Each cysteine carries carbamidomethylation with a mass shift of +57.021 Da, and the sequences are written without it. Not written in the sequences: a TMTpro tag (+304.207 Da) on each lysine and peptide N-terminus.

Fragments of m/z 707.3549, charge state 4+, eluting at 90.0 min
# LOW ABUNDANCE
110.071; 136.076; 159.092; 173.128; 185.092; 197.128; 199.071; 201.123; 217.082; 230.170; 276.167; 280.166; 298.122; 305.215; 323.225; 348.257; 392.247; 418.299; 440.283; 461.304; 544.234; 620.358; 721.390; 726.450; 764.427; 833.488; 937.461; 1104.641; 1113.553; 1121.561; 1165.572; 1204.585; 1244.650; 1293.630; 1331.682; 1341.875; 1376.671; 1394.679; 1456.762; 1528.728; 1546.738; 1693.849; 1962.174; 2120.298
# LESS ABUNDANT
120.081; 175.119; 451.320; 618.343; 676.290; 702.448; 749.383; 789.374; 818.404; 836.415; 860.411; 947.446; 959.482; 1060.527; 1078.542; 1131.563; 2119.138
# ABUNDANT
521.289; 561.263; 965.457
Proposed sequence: SEPMSELSGATTSLATVALDPSSDR
ID confidence: 99%
PTMs: only the fixed ones; Formula: C111[13C]7H197N29[15N]2O46S; Calculated monoisotopic mass: 2825.3925 Da; Error: -0.7 ppm; Explained intensity: 74%; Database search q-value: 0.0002
What each peak is: 173.128 -> LS-CO internal, 175.119 -> y1, 185.092 -> PS internal, 199.071 -> SE-H2O internal, 201.123 -> LS internal, 217.082 -> SE internal, 305.215 -> intact tag, 392.247 -> b1, 521.289 -> b2, 544.234 -> y5-NH3, 561.263 -> y5, 618.343 -> b3, 676.290 -> y6, 721.390 -> a4, 749.383 -> b4, 789.374 -> y7, 818.404 -> b5-H2O, 836.415 -> b5, 860.411 -> y8, 937.461 -> a6, 947.446 -> b6-H2O, 959.482 -> y9, 965.457 -> b6, 1060.527 -> y10, 1078.542 -> b7, 1113.553 -> y11-H2O, 1131.563 -> y11, 1165.572 -> b8, 1204.585 -> b9-H2O, 1244.650 -> y12, 1293.630 -> b10, 1331.682 -> y13, 1376.671 -> b11-H2O, 1394.679 -> b11

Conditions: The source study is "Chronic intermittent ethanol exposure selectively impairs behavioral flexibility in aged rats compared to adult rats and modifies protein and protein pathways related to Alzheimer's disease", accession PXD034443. The analysed material came from Rattus norvegicus. The sample: material: hippocampus; time: aged (70 weeks old at start); tmt mix: ethanol gavage and water gavage rats; fraction: 20. Enzymatic digestion was performed using trypsin. The instrument in this experiment was Q Exactive HF.